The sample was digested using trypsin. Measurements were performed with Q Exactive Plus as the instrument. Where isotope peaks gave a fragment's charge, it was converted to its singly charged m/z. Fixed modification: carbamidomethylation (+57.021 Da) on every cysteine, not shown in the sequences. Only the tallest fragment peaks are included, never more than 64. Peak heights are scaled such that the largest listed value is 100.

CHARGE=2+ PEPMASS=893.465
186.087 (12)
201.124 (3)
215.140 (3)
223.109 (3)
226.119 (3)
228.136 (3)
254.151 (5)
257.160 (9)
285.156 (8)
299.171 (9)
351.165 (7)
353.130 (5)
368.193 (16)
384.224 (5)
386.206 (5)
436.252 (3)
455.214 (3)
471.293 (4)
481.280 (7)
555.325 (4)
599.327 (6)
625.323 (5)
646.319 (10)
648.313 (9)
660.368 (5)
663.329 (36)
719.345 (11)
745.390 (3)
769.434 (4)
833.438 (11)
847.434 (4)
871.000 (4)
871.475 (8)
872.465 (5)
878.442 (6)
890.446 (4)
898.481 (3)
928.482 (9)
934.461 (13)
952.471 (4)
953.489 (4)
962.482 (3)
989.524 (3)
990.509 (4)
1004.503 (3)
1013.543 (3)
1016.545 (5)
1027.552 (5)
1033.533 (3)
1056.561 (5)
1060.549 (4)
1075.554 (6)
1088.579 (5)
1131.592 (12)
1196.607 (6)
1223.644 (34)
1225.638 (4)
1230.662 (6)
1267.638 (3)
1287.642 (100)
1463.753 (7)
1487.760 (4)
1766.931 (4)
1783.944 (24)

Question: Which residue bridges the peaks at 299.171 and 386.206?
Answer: Observed 87.035, residue mass 87.032, matched to serine (S).

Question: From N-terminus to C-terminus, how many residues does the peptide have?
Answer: Its length is 16 residues.

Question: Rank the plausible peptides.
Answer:
- GQLSIPDLEGLPPM(+15.99)FR (99%)

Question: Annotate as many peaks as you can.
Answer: 663.329 [y5]; 833.438 [y7]; 962.482 [y8]; 1075.554 [y9]; 1287.642 [y11]; 1487.760 [y13]; 186.087 [b2]; 299.171 [b3]; 386.206 [b4]; 953.489 [b9]; 599.327 [y5-CH4SO]; 769.434 [y7-CH4SO]; 898.481 [y8-CH4SO]; 1223.644 [y11-CH4SO]; 368.193 [b4-H2O]; 481.280 [b5-H2O]; 455.214 [internal PDLE]; 625.323 [internal PDLEGL]

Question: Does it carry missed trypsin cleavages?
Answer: It has none.

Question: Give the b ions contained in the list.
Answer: b2, b3, b4 and b9.